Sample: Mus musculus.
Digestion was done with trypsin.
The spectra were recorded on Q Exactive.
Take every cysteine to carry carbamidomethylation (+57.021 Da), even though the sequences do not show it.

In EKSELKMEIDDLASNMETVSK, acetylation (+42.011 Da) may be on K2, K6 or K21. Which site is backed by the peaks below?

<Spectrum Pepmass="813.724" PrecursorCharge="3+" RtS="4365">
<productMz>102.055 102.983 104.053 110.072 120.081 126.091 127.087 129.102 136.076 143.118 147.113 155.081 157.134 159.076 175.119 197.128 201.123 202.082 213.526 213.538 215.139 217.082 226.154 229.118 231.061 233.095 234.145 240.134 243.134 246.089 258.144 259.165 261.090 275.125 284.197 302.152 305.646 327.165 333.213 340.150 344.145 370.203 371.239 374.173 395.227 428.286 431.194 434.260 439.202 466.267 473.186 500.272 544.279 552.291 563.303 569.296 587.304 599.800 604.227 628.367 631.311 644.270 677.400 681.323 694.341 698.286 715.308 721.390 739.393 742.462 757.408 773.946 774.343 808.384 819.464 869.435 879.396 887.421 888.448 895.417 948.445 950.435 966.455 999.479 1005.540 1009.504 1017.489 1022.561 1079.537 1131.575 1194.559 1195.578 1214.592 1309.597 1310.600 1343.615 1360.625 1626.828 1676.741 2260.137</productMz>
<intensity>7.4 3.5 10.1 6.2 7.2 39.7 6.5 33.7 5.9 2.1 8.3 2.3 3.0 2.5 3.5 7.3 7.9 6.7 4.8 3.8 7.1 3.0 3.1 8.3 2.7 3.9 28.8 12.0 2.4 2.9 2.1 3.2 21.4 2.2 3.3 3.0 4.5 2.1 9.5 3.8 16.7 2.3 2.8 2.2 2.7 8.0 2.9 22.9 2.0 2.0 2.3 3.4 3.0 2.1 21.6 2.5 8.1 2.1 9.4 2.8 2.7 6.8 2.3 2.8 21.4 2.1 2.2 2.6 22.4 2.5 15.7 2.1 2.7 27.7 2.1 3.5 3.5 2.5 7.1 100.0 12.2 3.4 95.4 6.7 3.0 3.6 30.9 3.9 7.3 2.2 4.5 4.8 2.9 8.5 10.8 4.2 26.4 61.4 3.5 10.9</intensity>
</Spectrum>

K6 fits b2 at 258.144 and b5 at 587.304; the alternative, K2, fails to. The assignment to K6 agrees with y8 at 895.417, y9 at 966.455 and b8 at 1017.489, while the assignment to K21 does not. Localized to K6: EKSELK(ac)MEIDDLASNMETVSK.

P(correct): 99%
Peak labels:
mz,ion
895.417,y8
966.455,y9
126.091,K(ac)-17 immonium
129.102,y1-18
1017.489,b8
234.145,y2
808.384,y7
1360.625,b11
434.260,y4
739.393,b6-18
563.303,y5
261.090,internal-ME
694.341,y6
344.145,internal-IDD
757.408,b6
948.445,y9-18
240.134,b2-18
1310.600,y12 isotope
104.053,M immonium
333.213,y3
1309.597,y12
147.113,y1
229.118,internal-ID
587.304,b5
201.123,internal-TV
102.055,a1
1079.537,y10
888.448,b7
215.139,internal-EL-28
202.082,internal-SN
999.479,b8-18
1194.559,y11
233.095,internal-ME-28
500.272,internal-SELK(ac)
284.197,internal-LK(ac)
544.279,internal-ELK(ac)M
302.152,internal-K(ac)M
217.082,internal-SE
431.194,internal-K(ac)ME
246.089,internal-NM
231.061,internal-DD
569.296,b5-18
159.076,internal-AS
243.134,internal-EL
473.186,internal-EIDD
370.203,b6-18^2+
374.173,internal-MEI
143.118,K(ac) immonium
258.144,b2
327.165,b3-18
439.202,y8-18^2+